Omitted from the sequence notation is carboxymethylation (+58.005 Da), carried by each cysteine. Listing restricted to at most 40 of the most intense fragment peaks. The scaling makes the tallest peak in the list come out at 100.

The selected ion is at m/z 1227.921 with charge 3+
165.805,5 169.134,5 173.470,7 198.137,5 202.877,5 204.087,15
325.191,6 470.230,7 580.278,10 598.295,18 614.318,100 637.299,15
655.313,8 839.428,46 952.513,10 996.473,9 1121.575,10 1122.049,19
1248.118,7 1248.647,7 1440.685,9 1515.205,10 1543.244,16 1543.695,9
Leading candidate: TGDAGPVGPP(ox)GPP(ox)GPPGPPGPPSGGFDFSFLPQP(ox)PQEK, 0.15 / TGDAGPVGPP(ox)GPPGPP(ox)GPPGPPSGGFDFSFLPQP(ox)PQEK, 0.15
The doubt is over which residue is modified.
Neutral mass: 3680.741 Da
Matched peaks (best match):
ion	m/z
int. AGPV	325.19
b7-18	580.28
b7	598.30
y5	614.32
b8-18	637.30
b8	655.31
y7	839.43
y8	952.51
b17	1440.69

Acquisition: The sample under study is from Sus scrofa. Vocal fold dECM made by NaCl lysis, nuclease and isopropanol washes, then cryomilling. Lysates run as a single stacking gel band, reduced with DTT, alkylated with iodoacetic acid, trypsin digested. Nano-LC C18 3 h gradient, Orbitrap Fusion, HCD top speed. The sample: material: vocal fold; treatment: decellularized. Digest: trypsin. Mass spectrometer: Orbitrap Fusion.